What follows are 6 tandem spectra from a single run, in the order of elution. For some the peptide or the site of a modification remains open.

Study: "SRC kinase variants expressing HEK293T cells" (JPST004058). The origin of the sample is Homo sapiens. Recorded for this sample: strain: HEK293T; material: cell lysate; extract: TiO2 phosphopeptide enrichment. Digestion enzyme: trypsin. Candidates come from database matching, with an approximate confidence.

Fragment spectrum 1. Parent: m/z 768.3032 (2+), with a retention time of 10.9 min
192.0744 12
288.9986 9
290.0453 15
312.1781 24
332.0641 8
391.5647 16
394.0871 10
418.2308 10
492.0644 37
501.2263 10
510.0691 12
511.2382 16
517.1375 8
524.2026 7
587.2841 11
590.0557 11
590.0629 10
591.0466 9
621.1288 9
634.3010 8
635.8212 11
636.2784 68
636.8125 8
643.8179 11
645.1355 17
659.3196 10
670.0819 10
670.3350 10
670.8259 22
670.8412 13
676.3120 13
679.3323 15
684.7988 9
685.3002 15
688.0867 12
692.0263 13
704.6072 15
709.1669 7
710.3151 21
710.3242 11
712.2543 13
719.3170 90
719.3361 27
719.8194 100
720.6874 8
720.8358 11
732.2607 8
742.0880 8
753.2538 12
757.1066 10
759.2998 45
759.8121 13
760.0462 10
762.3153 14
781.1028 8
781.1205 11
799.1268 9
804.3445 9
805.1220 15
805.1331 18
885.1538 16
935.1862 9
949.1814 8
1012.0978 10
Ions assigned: y2 +HR (312.1781), y6 (804.3445), y10²⁺ (636.2784), y11²⁺ +P (684.7988), b4 (517.1375), b6 +SK (732.2607), y8-H2O²⁺ (501.2263), y10-H3PO4²⁺ (587.2841), y11-H3PO4²⁺ (635.8212), b6-H3PO4 (634.3010), precursor-H3PO4²⁺ (719.3170), precursor-H2O²⁺ (759.2998), y11²⁺ isotope (685.3002), precursor-H3PO4²⁺ isotope (719.8194)
Suggested sequence: S[+79.9663]PHDSKS[+79.9663]PLDHR
Estimated confidence: 0.85
Alternative assignments: other (prob. 0.15)
Mods: phosphorylation on S1 and phosphorylation on S7; Protein's organism: Homo sapiens; Observed mass: 1534.592 Da

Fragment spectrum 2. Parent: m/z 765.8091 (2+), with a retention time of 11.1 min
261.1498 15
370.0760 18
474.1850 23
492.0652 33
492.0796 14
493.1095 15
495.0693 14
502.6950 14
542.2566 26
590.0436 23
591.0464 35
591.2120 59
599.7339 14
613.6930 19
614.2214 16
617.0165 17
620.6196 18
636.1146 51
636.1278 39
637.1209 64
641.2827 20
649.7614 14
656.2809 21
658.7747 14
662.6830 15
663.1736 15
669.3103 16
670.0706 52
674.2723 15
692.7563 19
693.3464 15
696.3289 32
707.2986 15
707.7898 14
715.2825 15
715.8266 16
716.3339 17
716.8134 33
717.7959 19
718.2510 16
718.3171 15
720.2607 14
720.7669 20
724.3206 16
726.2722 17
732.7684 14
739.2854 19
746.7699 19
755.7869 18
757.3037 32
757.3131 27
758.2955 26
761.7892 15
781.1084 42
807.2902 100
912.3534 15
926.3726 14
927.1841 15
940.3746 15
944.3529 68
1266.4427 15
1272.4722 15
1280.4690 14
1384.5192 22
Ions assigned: y4 (591.2120), y5 +E (720.2607), y6 +S (807.2902), y7 +H (944.3529), y11²⁺ (715.2825), b4 (474.1850), b6 +IH (724.3206), b11 (1384.5192), b11²⁺ (692.7563), y10-NH3²⁺ (649.7614), b6-NH3 (707.2986), a6 (696.3289), precursor-H3PO4²⁺ (716.8134), precursor-NH3²⁺ (757.3037)
Suggested sequence: TNEEIHSESY[+79.9663]NK
Estimated confidence: 0.99
Mods: phosphorylation on Y10; Protein's organism: Homo sapiens; Observed mass: 1529.604 Da

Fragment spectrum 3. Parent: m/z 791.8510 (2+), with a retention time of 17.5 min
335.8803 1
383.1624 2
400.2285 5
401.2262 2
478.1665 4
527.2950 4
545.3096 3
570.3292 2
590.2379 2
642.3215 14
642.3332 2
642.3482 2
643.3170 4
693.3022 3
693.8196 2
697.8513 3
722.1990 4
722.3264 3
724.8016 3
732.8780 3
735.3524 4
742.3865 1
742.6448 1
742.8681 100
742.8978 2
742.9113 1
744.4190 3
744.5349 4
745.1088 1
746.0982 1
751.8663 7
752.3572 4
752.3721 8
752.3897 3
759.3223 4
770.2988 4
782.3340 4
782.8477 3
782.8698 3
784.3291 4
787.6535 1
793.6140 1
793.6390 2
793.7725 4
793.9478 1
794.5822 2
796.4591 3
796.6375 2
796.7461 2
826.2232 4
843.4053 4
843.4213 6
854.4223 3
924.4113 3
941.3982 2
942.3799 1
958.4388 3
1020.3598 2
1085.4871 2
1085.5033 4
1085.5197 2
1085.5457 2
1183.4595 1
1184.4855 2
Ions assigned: y3 +PQR (400.2285), y7 (941.3982), b4 (527.2950), b5 +D (642.3215), b9 (1183.4595), y7-H3PO4 (843.4053), y8-H3PO4 (958.4388), b9-H3PO4 (1085.5033), precursor-H3PO4²⁺ (742.8681), precursor-H2O²⁺ (782.8477)
Suggested sequence: RLQEDPNYS[+79.9663]PQR
Estimated confidence: 0.85
Alternative assignments: other (prob. 0.15)
Mods: phosphorylation on S9; Protein's organism: Homo sapiens; Observed mass: 1581.687 Da

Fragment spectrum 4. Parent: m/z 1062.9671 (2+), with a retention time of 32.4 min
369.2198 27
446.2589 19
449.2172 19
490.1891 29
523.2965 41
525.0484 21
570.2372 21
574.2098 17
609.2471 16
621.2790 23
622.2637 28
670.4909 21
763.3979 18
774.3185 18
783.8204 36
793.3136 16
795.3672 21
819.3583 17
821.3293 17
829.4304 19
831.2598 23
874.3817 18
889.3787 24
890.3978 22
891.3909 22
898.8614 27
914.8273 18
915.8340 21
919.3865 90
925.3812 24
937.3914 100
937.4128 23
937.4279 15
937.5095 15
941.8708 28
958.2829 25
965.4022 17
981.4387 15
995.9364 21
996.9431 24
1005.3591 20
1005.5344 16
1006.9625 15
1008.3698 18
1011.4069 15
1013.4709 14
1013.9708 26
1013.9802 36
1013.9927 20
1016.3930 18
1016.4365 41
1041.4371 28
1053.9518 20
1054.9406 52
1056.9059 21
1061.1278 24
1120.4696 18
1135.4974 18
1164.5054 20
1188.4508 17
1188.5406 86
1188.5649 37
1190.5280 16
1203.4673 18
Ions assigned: y3 +PPR (369.2198), y5 +PG (523.2965), y9 (889.3787), y12 +PTT (1188.5406), y18²⁺ (981.4387), b7 (937.3914), b9 +PT (1135.4974), b7-H2O (919.3865), b8-H2O (1016.4365), precursor-H3PO4²⁺ (1013.9802), precursor-H2O²⁺ (1053.9518), WEEE internal (574.2098)
Suggested sequence: YWEEETVPTTAGAS[+79.9663]PGPPR
Estimated confidence: 0.85
Alternative assignments: other (prob. 0.15)
Mods: phosphorylation on S14; Protein's organism: Homo sapiens; Observed mass: 2123.920 Da

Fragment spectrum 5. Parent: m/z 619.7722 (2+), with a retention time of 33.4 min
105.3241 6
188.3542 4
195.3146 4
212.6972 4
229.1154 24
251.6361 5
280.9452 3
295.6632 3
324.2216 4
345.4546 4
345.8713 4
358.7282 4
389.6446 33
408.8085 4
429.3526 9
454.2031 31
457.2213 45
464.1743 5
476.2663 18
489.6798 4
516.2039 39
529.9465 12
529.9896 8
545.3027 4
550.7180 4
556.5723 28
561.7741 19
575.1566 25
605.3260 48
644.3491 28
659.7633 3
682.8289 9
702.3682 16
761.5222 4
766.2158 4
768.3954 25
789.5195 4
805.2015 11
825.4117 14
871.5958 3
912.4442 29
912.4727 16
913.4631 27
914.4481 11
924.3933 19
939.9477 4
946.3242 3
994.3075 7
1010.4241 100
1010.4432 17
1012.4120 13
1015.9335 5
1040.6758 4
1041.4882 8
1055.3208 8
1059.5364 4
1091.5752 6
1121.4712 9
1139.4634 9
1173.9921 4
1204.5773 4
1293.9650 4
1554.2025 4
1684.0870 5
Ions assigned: y8 (1010.4241), y9 +E (1139.4634), b2 +VE (229.1154), y5-H3PO4 (605.3260), y6-H3PO4 (768.3954), y7-H3PO4 (825.4117), y8-H3PO4 (912.4442), y9-H3PO4 (1041.4882), y9-H2O (1121.4712)
Suggested sequence: VESGYFS[+79.9663]LEK
Estimated confidence: 0.90
Mods: phosphorylation on S7; Protein's organism: Homo sapiens; Observed mass: 1237.530 Da

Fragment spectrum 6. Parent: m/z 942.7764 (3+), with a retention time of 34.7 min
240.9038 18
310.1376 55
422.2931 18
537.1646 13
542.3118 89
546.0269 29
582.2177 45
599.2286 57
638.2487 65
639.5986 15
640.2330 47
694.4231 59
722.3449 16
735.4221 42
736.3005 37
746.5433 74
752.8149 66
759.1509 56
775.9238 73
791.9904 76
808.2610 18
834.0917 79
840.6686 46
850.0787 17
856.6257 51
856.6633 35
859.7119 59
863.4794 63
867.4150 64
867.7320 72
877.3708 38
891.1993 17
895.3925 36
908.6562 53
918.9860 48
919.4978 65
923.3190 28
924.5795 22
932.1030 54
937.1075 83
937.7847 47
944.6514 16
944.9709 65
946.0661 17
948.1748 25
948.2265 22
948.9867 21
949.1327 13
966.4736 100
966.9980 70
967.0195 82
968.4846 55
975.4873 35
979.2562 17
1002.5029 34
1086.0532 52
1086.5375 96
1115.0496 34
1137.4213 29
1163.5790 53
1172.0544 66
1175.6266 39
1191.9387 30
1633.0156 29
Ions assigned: y6 (722.3449), y8 +PR (975.4873), y10 +SL (1175.6266), y18²⁺ (966.4736), y21²⁺ +PAA (1086.0532), y23²⁺ +DG (1172.0544), y25³⁺ +EQ (867.4150), b5 (599.2286), b9 (895.3925), y15-H3PO4²⁺ (775.9238), b6-H2O (638.2487), b9-H2O (877.3708), precursor-NH3³⁺ (937.1075)
Suggested sequence: EPEQDGPAAPADGSTVESLPRPLS[+79.9663]PTK
Estimated confidence: 0.80
Alternative assignments: EPEQDGPAAPADGSTVESLPRPLSPT[+79.9663]K (prob. 0.10)
Too few site-determining ions to place the modification firmly.
Protein's organism: Homo sapiens; Observed mass: 2825.307 Da